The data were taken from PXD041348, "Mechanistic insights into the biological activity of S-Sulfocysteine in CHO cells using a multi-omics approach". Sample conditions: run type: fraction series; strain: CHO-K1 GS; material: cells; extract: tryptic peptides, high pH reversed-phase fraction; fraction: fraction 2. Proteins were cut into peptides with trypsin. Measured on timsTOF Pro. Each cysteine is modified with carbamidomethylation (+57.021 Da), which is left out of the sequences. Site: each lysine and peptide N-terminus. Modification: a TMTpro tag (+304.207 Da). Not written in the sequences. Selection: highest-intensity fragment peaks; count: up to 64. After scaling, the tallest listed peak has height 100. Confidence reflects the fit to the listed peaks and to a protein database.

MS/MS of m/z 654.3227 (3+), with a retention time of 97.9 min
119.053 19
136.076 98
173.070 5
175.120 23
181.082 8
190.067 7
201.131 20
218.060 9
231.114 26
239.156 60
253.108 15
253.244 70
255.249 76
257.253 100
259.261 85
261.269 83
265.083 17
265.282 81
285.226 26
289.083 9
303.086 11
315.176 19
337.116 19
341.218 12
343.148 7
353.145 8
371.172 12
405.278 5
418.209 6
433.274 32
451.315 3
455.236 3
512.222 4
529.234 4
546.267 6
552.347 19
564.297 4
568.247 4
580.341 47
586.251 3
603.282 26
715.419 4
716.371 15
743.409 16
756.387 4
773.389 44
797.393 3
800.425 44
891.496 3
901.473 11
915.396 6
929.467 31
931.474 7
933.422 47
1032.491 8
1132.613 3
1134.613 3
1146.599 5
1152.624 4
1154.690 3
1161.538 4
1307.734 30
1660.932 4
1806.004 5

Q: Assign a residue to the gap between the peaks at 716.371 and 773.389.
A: The two peaks differ by 57.018; this matches glycine (G), residue mass 57.021.

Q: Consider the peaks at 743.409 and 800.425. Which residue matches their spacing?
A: The difference is 57.016, which corresponds to glycine (G), residue mass 57.021.

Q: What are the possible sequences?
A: QFYGEVCGLGQQDR - very high, 99%

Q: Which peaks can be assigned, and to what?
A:
136.076,Y immonium
175.120,y1
405.278,a1
418.209,y3
433.274,b1
529.234,y4-NH3
546.267,y4
552.347,a2
580.341,b2
586.251,y5-NH3
603.282,y5
715.419,a3
716.371,y6
743.409,b3
773.389,y7
800.425,b4
901.473,a5
915.396,y8-H2O
929.467,b5
933.422,y8
1032.491,y9
1161.538,y10

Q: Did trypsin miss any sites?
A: None.

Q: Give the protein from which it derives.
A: CDP-diacylglycerol--glycerol-3-phosphate 3-phosphatidyltransferase, mitochondrial (PGS1, Q9Z2Z7), residues 435 to 448 (other genes whose proteins hold it: 1).

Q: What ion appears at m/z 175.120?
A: m/z 175.120 is assigned as y1, that is, the last residue (R), charge 1+.

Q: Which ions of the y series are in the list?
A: y1, y3, y4, y5, y6, y7, y8, y9 and y10.